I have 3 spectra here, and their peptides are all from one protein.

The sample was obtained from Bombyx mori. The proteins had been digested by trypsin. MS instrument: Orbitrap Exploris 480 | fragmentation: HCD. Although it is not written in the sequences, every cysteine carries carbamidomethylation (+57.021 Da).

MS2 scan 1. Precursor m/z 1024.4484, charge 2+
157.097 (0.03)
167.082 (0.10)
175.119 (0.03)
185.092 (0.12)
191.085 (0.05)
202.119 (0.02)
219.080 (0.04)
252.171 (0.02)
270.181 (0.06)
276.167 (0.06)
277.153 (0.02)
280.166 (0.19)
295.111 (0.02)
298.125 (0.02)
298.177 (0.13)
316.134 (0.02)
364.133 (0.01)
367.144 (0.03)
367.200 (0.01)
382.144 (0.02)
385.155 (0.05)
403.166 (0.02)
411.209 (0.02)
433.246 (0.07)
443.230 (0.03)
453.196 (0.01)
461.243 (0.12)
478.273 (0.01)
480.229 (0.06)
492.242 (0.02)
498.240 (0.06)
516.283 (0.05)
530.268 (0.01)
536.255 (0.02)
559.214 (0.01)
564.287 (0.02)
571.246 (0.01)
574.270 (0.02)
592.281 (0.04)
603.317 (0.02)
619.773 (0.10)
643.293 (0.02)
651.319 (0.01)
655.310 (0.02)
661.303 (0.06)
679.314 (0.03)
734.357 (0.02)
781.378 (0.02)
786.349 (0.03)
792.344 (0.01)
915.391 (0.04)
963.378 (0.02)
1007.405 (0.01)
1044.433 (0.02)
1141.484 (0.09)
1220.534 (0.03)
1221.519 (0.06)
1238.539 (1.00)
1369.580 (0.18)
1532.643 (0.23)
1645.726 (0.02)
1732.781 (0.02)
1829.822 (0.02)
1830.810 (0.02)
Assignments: y1+ (175.119), y2+ (276.167), y4+ (492.242), y5+ (655.310), y6+ (786.349), y7+ (915.391), y8+ (1044.433), y9+ (1141.484), y9++ (571.246), y10+ (1238.539), y10++ (619.773), y11+ (1369.580), y12+ (1532.643), y13+ (1645.726), y15+ (1829.822), b2+ (219.080), b3+ (316.134), b4+ (403.166), b6+ (679.314), y10-H2O+ (1220.534), y10-NH3+ (1221.519), b3-H2O+ (298.125), b4-H2O+ (385.155), b5-H2O+ (498.240), b6-H2O+ (661.303), b7-H2O+ (792.344), a2+ (191.085), a6+ (651.319), PS-CO internal (157.097), PS-H2O internal (167.082), PS internal (185.092), IY internal (277.153), PSI-H2O internal (280.166), YM internal (295.111), PSI internal (298.177), MYS-H2O internal (364.133), MYS internal (382.144), PPEE internal (453.196), PSIY internal (461.243), PSIYM internal (592.281), y15+ isotope (1830.810)
Proposed sequence: SMPSIYMPPEEMYSETR
Match confidence: 0.99

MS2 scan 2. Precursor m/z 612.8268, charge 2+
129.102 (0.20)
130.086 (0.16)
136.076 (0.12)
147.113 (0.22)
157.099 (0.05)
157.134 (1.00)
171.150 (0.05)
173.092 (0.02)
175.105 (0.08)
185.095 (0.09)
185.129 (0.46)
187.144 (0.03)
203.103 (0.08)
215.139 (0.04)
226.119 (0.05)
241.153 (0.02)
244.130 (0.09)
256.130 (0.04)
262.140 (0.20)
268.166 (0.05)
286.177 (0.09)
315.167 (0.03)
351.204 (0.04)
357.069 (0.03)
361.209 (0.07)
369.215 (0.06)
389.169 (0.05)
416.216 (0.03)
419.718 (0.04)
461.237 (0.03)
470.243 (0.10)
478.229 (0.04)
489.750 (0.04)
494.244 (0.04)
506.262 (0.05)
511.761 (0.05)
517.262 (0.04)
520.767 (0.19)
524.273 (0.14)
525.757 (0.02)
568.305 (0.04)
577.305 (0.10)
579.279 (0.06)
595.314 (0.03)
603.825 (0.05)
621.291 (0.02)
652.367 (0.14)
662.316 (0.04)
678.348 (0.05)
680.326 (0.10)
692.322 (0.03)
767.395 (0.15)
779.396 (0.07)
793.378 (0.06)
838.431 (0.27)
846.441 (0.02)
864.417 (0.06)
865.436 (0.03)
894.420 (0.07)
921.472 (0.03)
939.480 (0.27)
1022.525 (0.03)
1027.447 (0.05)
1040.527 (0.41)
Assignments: y1+ (147.113), y2+ (262.140), y3+ (361.209), y4+ (524.273), y5+ (652.367), y6+ (767.395), y7+ (838.431), y7++ (419.718), y8+ (939.480), y8++ (470.243), y9+ (1040.527), y9++ (520.767), y10++ (577.305), b2+ (185.129), b3+ (286.177), y1-H2O+ (129.102), y1-NH3+ (130.086), y2-H2O+ (244.130), y4-H2O+ (506.262), y8-H2O+ (921.472), y8-H2O++ (461.237), y9-H2O+ (1022.525), y9-H2O++ (511.761), y10-H2O++ (568.305), b3-H2O+ (268.166), b4-H2O+ (369.215), b8-H2O+ (846.441), a2+ (157.134), precursor-H2O++ (603.825), TA internal (173.092), LT-CO internal (187.144), TT internal (203.103), LT internal (215.139), ADK internal (315.167), TTAD internal (389.169), TADK internal (416.216), ADKY internal (478.229), imm Y (136.076)
Proposed sequence: ALTTADKYVDK
Match confidence: 0.99

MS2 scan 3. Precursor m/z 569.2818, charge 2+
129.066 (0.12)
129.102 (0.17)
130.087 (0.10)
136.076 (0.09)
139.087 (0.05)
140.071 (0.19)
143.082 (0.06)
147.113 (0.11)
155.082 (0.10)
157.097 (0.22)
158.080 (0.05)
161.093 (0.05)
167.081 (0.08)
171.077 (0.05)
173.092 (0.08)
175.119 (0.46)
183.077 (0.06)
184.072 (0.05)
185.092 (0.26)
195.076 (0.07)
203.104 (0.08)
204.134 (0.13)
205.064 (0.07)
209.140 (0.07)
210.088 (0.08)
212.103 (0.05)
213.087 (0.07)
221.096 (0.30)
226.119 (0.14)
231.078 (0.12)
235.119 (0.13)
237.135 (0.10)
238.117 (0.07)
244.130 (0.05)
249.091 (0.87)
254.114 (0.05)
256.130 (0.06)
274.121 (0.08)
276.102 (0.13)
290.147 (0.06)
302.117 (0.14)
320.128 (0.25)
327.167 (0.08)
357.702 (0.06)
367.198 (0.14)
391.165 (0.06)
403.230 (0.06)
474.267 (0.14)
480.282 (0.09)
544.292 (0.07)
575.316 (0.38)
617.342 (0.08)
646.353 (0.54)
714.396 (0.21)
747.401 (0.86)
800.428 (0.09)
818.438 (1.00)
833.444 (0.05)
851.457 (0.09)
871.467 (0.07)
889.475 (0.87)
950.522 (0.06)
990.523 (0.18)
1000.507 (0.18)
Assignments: y1+ (175.119), y2+ (290.147), y3+ (403.230), y4+ (474.267), y5+ (575.316), y6+ (646.353), y7+ (747.401), y8+ (818.438), y9+ (889.475), y10+ (990.523), b2+ (249.091), b3+ (320.128), b4+ (391.165), y8-H2O+ (800.428), y9-H2O+ (871.467), b2-CH4SO+ (185.092), b2-H2O+ (231.078), b3-CH4SO+ (256.130), b3-H2O+ (302.117), b4-CH4SO+ (327.167), a2+ (221.096), AA internal (143.082), TA-H2O internal (155.082), TA internal (173.092), TAA-H2O internal (226.119), TAA internal (244.130)
Proposed sequence: M(ox)TAATATALDR
Match confidence: 0.99

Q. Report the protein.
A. Perilipin (692833, Q2F665).

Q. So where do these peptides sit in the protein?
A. SMPSIYMPPEEMYSETR (91-107), MTAATATALDR (129-139), ALTTADKYVDK (140-150).

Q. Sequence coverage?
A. Covered residues: 39/373 (10%).